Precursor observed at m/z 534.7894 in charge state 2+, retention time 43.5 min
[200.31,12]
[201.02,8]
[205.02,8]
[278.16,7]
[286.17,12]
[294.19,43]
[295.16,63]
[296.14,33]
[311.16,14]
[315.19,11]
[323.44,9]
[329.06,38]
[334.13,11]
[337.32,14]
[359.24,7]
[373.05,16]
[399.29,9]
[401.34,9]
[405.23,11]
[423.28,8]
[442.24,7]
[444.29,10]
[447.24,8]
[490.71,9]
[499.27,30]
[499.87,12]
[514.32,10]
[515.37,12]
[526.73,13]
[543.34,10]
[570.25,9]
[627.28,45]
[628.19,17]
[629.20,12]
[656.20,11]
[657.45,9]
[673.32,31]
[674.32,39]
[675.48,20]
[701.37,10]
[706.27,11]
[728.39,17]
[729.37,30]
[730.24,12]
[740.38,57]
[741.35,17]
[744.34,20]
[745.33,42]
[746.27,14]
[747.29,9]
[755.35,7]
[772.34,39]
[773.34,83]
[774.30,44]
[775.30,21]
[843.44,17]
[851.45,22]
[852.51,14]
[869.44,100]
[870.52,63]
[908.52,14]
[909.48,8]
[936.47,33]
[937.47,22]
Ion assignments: y2 = 294.19, y3 = 423.28, y4 = 570.25, y5 = 627.28, y6 = 740.38, y7 = 869.44, b3 = 329.06, b4 = 442.24, b5 = 499.27, y3-H2O = 405.23, y7-H2O = 851.45, b3-H2O = 311.16, y5 iso1 = 628.19, y6 iso1 = 741.35, y7-H2O iso1 = 852.51, y7 iso1 = 870.52
Possible identities:
* AKELGFEFK, 99%
Chemical formula: C51H77N11O14 | Precursor error: -0.8 ppm | Intensity explained: 36% | Bond coverage: 6 of 8 | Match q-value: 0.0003 | Measured neutral mass: 1067.564 Da | Residues the ladder does not order: A1-K2, F8-K9

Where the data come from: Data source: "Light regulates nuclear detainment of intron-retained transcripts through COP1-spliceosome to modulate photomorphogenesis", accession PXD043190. The sample was sourced from Arabidopsis thaliana. Digestion enzyme: trypsin. Run on Orbitrap Fusion, fragmented with HCD. Low-resolution MS/MS; allow 0.5 m/z on fragment masses.